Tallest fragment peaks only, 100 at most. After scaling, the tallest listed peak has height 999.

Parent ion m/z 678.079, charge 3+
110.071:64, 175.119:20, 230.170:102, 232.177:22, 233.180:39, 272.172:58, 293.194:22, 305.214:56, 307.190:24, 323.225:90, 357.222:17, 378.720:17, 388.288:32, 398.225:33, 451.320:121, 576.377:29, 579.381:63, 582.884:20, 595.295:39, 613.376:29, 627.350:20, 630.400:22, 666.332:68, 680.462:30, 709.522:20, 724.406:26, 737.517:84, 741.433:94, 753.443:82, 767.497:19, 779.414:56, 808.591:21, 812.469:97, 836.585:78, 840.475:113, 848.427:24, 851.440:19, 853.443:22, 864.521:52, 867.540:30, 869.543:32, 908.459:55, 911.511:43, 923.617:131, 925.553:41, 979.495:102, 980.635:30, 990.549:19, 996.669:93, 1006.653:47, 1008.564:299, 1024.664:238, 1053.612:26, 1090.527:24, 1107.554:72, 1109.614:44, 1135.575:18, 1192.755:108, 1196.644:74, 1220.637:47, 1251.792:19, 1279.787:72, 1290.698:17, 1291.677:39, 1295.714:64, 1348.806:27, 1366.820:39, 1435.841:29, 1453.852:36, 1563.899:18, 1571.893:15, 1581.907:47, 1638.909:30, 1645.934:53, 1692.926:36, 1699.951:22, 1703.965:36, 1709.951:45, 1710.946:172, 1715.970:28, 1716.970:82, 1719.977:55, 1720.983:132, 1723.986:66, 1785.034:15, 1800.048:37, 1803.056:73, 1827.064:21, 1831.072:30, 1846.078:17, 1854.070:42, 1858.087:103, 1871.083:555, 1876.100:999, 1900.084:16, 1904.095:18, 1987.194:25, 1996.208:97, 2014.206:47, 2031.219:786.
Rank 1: [TMTpro]-K[TMTpro]VSTPASSSQK[TMTpro]
Reliability: 99%
Close rivals: none in contention
Formula: C70[13C]21H157N17[15N]6O27 | Theoretical neutral mass: 2031.2146 Da | Species: Rattus norvegicus | Observed mass: 2031.215 Da | Stretches of unproven order: none
Explained peaks: intact tag at 305.21; y1 at 451.32; y2 at 579.38; a1 at 709.52; b1 at 737.52; y4 at 753.44; a2 at 808.59; b2 at 836.59; y5 at 840.48; y6 at 911.51; b3 at 923.62; y7-H2O at 990.55; a4 at 996.67; b4-H2O at 1006.65; y7 at 1008.56; b4 at 1024.66; y8 at 1109.61; b6 at 1192.76; y9 at 1196.64; a7 at 1251.79; b7 at 1279.79; y10 at 1295.71; b8-H2O at 1348.81; b8 at 1366.82; b9-H2O at 1435.84; b9 at 1453.85; b10-H2O at 1563.90; b10 at 1581.91

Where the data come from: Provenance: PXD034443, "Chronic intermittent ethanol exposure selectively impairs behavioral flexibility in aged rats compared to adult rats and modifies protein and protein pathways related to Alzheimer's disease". Organism of origin: Rattus norvegicus. The sample: material: hippocampus; time: young adult (8 weeks old at start); tmt mix: ethanol gavage and water gavage rats; fraction: 16. Proteins were cut into peptides with trypsin. Instrument for these spectra: Q Exactive HF.